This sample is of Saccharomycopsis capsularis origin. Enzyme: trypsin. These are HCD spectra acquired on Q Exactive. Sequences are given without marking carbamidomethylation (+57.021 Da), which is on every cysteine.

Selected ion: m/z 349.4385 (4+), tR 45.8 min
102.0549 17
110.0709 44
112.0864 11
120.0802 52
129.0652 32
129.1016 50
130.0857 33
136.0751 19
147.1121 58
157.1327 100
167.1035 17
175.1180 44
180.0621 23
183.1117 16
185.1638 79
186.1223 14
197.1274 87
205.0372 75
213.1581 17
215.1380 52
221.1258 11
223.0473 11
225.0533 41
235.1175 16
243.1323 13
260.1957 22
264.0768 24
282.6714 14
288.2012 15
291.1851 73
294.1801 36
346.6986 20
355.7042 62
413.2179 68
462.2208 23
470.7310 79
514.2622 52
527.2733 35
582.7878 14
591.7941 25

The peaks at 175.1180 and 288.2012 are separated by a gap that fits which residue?
For a gap of 113.0832, the match is leucine or isoleucine (L/I), with residue mass 113.0841.

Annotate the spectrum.
175.1180	y1
288.2012	y2
291.1851	y4^2
355.7042	y5^2
413.2179	y6^2
470.7310	y7^2
527.2733	y8^2
591.7941	y9^2
213.1581	b2
282.6714	y4-NH3^2
346.6986	y5-H2O^2
462.2208	y7-NH3^2
582.7878	y9-H2O^2
185.1638	a2
215.1380	int(IE-CO)
243.1323	int(IE)
102.0549	immonium E
110.0709	immonium H
112.0864	immonium R-NH3

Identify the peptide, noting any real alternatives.
VIEIDDEHRLR (99%)

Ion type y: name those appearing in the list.
y1, y2, y4, y5, y6, y7, y8 and y9.

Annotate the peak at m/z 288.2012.
For m/z 288.2012, the assignment is y2: the last 2 residues (LR), charge 1+.

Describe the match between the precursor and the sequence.
m/z calculated: 349.4401. Resulting error: -4.6 ppm.